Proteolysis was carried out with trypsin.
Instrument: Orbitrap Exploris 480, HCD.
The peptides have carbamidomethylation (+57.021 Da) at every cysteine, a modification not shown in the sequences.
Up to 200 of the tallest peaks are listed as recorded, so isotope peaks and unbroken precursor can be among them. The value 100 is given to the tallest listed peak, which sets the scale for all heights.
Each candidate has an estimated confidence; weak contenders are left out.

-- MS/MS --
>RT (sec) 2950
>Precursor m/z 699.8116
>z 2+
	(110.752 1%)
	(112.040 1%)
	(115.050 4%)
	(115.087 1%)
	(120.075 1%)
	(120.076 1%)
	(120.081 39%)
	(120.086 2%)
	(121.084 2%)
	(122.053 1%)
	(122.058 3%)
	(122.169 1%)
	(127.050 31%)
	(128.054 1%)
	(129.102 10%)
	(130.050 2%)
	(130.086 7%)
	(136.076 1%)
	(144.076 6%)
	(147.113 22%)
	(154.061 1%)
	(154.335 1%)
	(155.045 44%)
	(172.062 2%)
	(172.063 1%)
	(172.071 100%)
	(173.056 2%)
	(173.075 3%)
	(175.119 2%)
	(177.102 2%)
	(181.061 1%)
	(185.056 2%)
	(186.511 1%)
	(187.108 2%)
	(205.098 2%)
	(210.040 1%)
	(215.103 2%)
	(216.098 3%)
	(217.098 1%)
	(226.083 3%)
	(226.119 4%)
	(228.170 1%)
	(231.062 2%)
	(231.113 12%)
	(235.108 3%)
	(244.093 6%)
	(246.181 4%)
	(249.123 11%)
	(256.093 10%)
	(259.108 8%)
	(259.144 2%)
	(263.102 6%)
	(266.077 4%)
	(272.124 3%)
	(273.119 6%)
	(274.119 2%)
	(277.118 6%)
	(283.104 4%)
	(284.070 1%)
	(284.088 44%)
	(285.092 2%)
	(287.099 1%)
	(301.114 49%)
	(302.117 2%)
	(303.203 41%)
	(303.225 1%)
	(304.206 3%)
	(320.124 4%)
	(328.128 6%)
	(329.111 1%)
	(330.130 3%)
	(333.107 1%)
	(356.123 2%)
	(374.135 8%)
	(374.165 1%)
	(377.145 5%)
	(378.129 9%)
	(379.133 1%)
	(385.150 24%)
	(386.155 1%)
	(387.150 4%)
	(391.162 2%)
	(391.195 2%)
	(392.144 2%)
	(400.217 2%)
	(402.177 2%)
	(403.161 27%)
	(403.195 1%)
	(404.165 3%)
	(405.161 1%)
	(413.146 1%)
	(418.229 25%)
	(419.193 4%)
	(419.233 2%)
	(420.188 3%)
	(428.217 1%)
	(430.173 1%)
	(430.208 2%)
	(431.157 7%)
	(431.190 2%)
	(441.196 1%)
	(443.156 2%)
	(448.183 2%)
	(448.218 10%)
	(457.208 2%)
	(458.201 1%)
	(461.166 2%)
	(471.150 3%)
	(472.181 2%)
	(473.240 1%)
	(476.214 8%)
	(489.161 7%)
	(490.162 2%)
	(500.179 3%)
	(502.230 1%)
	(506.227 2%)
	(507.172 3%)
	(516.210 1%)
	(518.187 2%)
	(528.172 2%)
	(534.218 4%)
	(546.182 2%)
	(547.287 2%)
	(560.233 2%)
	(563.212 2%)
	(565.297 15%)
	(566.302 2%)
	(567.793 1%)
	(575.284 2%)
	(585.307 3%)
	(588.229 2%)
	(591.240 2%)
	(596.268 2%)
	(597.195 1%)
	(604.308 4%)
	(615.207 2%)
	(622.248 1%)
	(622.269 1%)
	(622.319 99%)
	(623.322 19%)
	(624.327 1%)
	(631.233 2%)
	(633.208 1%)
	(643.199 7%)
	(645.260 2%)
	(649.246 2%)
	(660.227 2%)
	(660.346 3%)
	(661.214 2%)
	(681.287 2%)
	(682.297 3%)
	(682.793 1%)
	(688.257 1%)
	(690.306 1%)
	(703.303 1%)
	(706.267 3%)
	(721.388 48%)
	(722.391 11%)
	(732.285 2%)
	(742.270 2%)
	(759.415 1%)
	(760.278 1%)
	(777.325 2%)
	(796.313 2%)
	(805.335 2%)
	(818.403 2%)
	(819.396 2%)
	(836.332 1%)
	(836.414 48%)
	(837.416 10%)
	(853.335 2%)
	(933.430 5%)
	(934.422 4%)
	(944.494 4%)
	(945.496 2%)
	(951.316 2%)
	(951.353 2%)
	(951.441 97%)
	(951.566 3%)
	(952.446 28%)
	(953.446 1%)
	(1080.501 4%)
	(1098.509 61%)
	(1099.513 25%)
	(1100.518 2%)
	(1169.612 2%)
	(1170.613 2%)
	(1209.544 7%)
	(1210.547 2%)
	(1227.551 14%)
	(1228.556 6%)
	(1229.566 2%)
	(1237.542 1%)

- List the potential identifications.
  * GNEFDDVGFDGVK, 99%

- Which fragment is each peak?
  172.07  b2
622.32  y6
951.44  y9
1098.51  y10
301.11  b3
836.41  y8
721.39  y7
155.05  b2-NH3
284.09  b3-NH3
303.20  y3
120.08  imm(F)
952.45  y9 isotope
418.23  y4
1099.51  y10 isotope
147.11  y1
623.32  y6 isotope
565.30  y5
1227.55  y11
722.39  y7 isotope
249.12  internal-EF-CO
837.42  y8 isotope
129.10  y1-H2O
378.13  internal-FDD
259.11  internal-EF-H2O
374.14  internal-EFD-H2O
130.09  y1-NH3
431.16  b4-NH3
1209.54  y11-H2O
277.12  internal-EF
1228.56  y11 isotope
244.09  internal-NE
144.08  a2
273.12  a3
263.10  internal-FD
933.43  y9-H2O
377.15  internal-GFDG
246.18  y2
1080.50  y10-H2O
387.15  internal-DDVG
283.10  b3-H2O
604.31  y6-H2O
419.19  internal-DVGF
320.12  internal-GFD
272.12  internal-DVG
216.10  internal-NE-CO
420.19  a4
226.08  internal-NE-H2O
304.21  y3 isotope
330.13  internal-DDV
235.11  internal-FD-CO
507.17  internal-EFDD
173.08  b2 isotope
448.18  b4
231.06  internal-DD
818.40  y8-H2O
302.12  b3 isotope
546.18  b5-NH3
661.21  b6-NH3
215.10  internal-DV
121.08  imm(F) isotope
285.09  b3-NH3 isotope
1100.52  y10 2nd isotope
1210.55  y11-H2O isotope
400.22  y4-H2O
205.10  internal-GF
187.11  internal-DV-CO
660.23  b6-H2O
566.30  y5 isotope
173.06  internal-DG
391.16  internal-NEF
419.23  y4 isotope
177.10  internal-GF-CO
1229.57  y11 2nd isotope
274.12  a3 isotope
563.21  b5
547.29  y5-H2O
392.14  internal-EFD
154.06  b2-H2O
760.28  b7-NH3
430.17  b4-H2O
624.33  y6 2nd isotope
379.13  internal-FDD isotope
953.45  y9 2nd isotope
228.17  y2-H2O

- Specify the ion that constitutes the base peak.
  The signal at m/z 172.071 is annotated b2: the first 2 residues (GN), charge 1+.

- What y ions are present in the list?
  y1, y2, y3, y4, y5, y6, y7, y8, y9, y10 and y11.

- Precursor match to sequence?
  Computed m/z 699.8122, giving -0.9 ppm error.

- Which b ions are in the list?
  b2, b3, b4 and b5.